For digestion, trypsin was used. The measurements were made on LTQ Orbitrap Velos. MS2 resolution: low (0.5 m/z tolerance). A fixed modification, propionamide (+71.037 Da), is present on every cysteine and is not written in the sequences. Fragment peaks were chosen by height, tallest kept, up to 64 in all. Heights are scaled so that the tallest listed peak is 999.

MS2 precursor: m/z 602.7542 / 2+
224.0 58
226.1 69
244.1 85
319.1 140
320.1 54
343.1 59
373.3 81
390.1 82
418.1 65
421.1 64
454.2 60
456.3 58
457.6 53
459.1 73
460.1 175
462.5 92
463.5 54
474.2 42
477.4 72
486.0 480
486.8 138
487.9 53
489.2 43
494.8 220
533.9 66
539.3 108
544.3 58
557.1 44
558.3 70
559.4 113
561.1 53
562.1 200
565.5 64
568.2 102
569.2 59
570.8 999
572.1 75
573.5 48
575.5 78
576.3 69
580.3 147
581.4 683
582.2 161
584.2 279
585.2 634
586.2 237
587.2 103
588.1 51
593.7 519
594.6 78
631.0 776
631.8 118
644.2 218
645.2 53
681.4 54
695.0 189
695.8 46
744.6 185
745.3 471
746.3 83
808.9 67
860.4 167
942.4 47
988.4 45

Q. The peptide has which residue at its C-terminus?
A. R, that is, arginine.

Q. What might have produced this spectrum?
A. SEQDTGQM[Oxidation]HR
Match confidence: 0.99
Could also be: none

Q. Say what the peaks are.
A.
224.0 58 n/a
226.1 69 n/a
244.1 85 n/a
319.1 140 n/a
320.1 54 n/a
343.1 59 n/a
373.3 81 y6++
390.1 82 n/a
418.1 65 n/a
421.1 64 n/a
454.2 60 n/a
456.3 58 n/a
457.6 53 n/a
459.1 73 y3
460.1 175 b4
462.5 92 n/a
463.5 54 n/a
474.2 42 n/a
477.4 72 n/a
486.0 480 n/a
486.8 138 n/a
487.9 53 n/a
489.2 43 n/a
494.8 220 y8++
533.9 66 n/a
539.3 108 n/a
544.3 58 b5-NH3
557.1 44 n/a
558.3 70 n/a
559.4 113 y9++
561.1 53 b5
562.1 200 n/a
565.5 64 n/a
568.2 102 n/a
569.2 59 n/a
570.8 999 n/a
572.1 75 n/a
573.5 48 n/a
575.5 78 n/a
576.3 69 n/a
580.3 147 n/a
581.4 683 n/a
582.2 161 n/a
584.2 279 n/a
585.2 634 n/a
586.2 237 n/a
587.2 103 n/a
588.1 51 n/a
593.7 519 precursor-H2O++
594.6 78 n/a
631.0 776 n/a
631.8 118 n/a
644.2 218 y5
645.2 53 y5 isotope
681.4 54 n/a
695.0 189 n/a
695.8 46 n/a
744.6 185 n/a
745.3 471 y6
746.3 83 b7
808.9 67 n/a
860.4 167 y7
942.4 47 n/a
988.4 45 y8

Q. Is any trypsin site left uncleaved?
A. Zero missed sites.

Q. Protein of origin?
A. Pyruvate carboxylase, mitochondrial (Pc, Q05920), residues 68 to 77 (not unique: other genes encoding it, 1).

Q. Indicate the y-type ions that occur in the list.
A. y3, y5, y6, y7, y8 and y9.